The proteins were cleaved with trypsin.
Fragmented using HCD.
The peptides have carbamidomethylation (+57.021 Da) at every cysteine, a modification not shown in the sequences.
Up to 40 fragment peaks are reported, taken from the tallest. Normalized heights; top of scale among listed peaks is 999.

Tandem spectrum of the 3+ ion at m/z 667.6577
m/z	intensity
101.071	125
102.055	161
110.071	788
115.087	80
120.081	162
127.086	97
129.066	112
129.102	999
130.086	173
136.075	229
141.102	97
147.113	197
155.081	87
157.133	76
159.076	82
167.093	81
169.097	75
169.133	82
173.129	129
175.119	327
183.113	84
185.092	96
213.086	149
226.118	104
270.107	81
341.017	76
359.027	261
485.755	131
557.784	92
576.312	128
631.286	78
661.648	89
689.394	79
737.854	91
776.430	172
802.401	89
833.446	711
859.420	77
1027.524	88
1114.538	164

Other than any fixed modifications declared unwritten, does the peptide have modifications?
The answer is no.

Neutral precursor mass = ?
1999.951 Da = 3 × (m/z − 1.00728).

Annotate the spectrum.
102.06 -> a1 | 110.07 -> H immonium | 127.09 -> int(GP-CO) | 155.08 -> int(GP) | 159.08 -> a2 | 175.12 -> y1 | 185.09 -> int(PD-CO) | 213.09 -> int(PD) | 270.11 -> int(GPD) | 485.76 -> y9++ | 557.78 -> y11++ | 576.31 -> y5 | 661.65 -> precursor-H2O+++ | 689.39 -> y6 | 737.85 -> y14++ | 776.43 -> y7 | 833.45 -> y8 | 859.42 -> y16++ | 1027.52 -> y10

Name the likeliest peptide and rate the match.
EGPDKCSISGHGSLNSISR (confidence 90%)

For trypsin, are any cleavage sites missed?
1 (after K5).

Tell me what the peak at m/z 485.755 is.
The signal at m/z 485.755 is annotated y9++: the last 9 residues (HGSLNSISR), charge 2+.

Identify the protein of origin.
SLIT-ROBO Rho GTPase-activating protein 2 (SRGAP2, O75044), residues 888 to 906.